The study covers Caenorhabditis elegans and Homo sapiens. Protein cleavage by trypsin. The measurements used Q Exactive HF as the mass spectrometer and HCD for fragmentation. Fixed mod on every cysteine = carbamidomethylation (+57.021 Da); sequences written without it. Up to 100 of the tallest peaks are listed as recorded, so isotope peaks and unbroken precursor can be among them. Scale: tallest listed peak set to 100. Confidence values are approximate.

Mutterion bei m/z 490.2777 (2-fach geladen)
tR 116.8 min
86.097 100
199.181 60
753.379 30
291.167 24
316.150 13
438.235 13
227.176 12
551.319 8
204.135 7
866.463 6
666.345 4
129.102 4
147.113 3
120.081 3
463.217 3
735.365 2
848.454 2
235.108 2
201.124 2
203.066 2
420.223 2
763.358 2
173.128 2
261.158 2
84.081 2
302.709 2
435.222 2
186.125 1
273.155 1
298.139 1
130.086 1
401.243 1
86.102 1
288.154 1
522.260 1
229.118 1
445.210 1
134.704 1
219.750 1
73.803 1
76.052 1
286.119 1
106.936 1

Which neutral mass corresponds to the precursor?
978.541 Da, where the mass equals 2 times (m/z − 1.00728).

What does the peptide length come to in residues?
9 amino acid residues.

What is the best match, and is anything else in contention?
LLSDLFSGK
Probability: 99%
Close rivals: -

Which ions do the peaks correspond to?
86.097,Imm-L/I
199.181,a2
753.379,y7
291.167,y3
316.150,int(LSD)
438.235,y4
227.176,b2
551.319,y5
204.135,y2
866.463,y8
666.345,y6
129.102,y1-H2O
147.113,y1
120.081,Imm-F
463.217,int(SDLF)
735.365,y7-H2O
848.454,y8-H2O
235.108,int(FS)
201.124,int(LS)
203.066,int(SD)
420.223,y4-H2O
173.128,int(LS-CO)
261.158,int(LF)
84.081,Imm-K-NH3
186.125,y2-H2O
273.155,y3-H2O
298.139,int(LSD-H2O)
130.086,y1-NH3
229.118,int(DL)

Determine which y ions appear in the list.
y1, y2, y3, y4, y5, y6, y7 and y8.

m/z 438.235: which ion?
The ion y4 accounts for m/z 438.235: the last 4 residues (FSGK), charge 1+.